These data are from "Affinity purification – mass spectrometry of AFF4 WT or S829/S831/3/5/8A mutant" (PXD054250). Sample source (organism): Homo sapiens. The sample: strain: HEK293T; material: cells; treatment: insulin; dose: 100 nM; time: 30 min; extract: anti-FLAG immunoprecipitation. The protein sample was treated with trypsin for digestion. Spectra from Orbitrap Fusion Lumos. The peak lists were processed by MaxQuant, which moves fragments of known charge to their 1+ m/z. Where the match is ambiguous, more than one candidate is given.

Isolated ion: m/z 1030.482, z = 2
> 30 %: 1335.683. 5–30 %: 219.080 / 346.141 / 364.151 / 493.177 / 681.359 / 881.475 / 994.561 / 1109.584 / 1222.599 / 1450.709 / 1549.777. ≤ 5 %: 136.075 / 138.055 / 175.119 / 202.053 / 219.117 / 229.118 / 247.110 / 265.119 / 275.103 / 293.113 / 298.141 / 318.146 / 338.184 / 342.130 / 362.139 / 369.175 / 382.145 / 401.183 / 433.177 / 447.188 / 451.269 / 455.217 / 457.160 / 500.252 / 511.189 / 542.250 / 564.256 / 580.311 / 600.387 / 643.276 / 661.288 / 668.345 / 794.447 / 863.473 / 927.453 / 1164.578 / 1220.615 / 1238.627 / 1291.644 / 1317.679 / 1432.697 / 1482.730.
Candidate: EYAM(+15.99)VDPEDISITELYR, very high, 99%
Share of listed intensity explained: 89% | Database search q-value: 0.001 | Protein: Dedicator of cytokinesis protein 4 (DOCK4, Q8N1I0) | Position in protein: 166-182 | Order not shown by the fragments: E1-Y2
Peak labels:
  136.075 imm Y
  175.119 y1+
  219.080 int. AM(+15.99)
  219.117 int. M(+15.99)V-CO
  229.118 int. DI
  247.110 int. M(+15.99)V
  265.119 a2+
  275.103 b2-H2O+
  293.113 b2+
  318.146 int. AM(+15.99)V
  338.184 y2+
  342.130 int. DPE
  346.141 b3-H2O+
  362.139 int. M(+15.99)VD
  364.151 b3+
  382.145 int. YAM(+15.99)
  433.177 int. AM(+15.99)VD
  447.188 b4-CH4SO+
  451.269 y3+
  455.217 int. PEDI
  457.160 int. DPED
  493.177 b4-H2O+
  511.189 b4+
  542.250 int. PEDIS
  580.311 y4+
  661.288 b6-CH4SO+
  668.345 y11++
  681.359 y5+
  794.447 y6+
  863.473 y7-H2O+
  881.475 y7+
  994.561 y8+
  1109.584 y9+
  1220.615 y10-H2O+
  1238.627 y10+
  1317.679 y11-H2O+
  1335.683 y11+
  1432.697 y12-H2O+
  1450.709 y12+
  1549.777 y13+